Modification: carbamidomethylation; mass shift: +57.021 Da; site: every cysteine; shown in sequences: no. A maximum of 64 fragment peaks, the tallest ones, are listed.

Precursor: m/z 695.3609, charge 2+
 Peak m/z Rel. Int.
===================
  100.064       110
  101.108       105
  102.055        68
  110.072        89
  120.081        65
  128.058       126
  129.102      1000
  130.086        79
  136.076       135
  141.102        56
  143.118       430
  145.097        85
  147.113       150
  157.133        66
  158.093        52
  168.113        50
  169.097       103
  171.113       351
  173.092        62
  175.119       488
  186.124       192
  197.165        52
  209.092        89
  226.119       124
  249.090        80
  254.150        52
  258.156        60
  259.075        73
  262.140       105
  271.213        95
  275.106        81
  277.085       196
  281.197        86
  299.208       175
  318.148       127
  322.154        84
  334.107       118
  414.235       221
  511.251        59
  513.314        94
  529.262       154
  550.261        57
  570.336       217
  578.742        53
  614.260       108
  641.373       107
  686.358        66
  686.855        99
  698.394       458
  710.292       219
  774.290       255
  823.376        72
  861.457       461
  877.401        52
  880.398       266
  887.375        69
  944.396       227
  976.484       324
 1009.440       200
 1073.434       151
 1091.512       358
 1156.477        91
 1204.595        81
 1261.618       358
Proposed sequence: KGIDDYGAGPAAVR, probability 0.99
Formula: C60H96N18O20
Theoretical neutral mass: 1388.7048 Da
Precursor mass error: +1.7 ppm
Bond coverage: 10 of 13
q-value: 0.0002
Protein: 8-amino-7-oxononanoate synthase (COPRO5265_1289, B5Y9Z4)
Location: 63-76
Measured neutral mass: 1388.707 Da
Order not fixed by the main ion series: P10-V13
Labelled peaks: 101.108 = a(1); 136.076 = imm Y; 143.118 = internal-GI-CO; 158.093 = y(1)-NH3; 168.113 = b(2)-H2O; 169.097 = b(2)-NH3; 171.113 = internal-GI; 175.119 = y(1); 186.124 = b(2); 226.119 = internal-AGP; 271.213 = a(3); 281.197 = b(3)-H2O; 299.208 = b(3); 414.235 = b(4); 511.251 = b(5)-H2O; 513.314 = y(5); 529.262 = b(5); 550.261 = b(12)-NH3++; 570.336 = y(6); 641.373 = y(7); 686.358 = prec-H2O++; 686.855 = prec-H2O++ M+1; 698.394 = y(8); 861.457 = y(9); 877.401 = b(9); 976.484 = y(10); 1091.512 = y(11); 1204.595 = y(12); 1261.618 = y(13)

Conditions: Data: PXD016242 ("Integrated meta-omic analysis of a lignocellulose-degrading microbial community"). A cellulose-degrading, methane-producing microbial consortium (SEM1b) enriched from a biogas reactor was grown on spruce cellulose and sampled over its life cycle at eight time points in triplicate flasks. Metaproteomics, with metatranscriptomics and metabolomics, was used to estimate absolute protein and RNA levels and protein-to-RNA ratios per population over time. Sample conditions: organism: SEM1b microbial consortium (Ruminiclostridium thermocellum, Coprothermobacter proteolyticus, Methanothermobacter thermautotrophicus and others); material: cells from culture; medium: spruce cellulose medium; time: 23 h. Protein cleavage by trypsin. Acquisition details: instrument Q Exactive, fragmentation HCD.